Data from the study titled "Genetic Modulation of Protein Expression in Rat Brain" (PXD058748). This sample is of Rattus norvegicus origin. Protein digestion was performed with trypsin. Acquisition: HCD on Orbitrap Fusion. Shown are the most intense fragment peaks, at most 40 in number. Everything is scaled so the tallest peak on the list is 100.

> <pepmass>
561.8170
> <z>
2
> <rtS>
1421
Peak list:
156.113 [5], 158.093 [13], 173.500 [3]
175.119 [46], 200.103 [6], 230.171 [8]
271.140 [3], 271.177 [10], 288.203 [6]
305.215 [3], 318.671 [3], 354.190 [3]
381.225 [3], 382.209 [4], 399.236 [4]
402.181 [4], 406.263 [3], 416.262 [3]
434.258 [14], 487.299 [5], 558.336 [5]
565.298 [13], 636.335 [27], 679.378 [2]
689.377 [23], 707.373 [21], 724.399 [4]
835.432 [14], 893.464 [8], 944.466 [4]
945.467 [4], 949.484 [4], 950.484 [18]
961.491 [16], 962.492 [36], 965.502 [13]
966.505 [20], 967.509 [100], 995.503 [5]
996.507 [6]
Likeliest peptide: (+304.21)-EMAAQLR, 90%; alternatively (+304.21)-EMAAQIR, 10%
Mods: a TMTpro tag on the N-terminus
Share of listed intensity explained: 46%
Annotation under the best match:
158.093 → y1-NH3
175.119 → y1
200.103 → internal-AQ
271.140 → internal-AAQ
271.177 → y2-NH3
288.203 → y2
305.215 → whole tag
399.236 → y3-NH3
402.181 → internal-MAAQ
406.263 → a1
416.262 → y3
434.258 → b1
487.299 → y4
558.336 → y5
565.298 → b2
636.335 → b3
679.378 → a4
689.377 → y6
707.373 → b4
835.432 → b5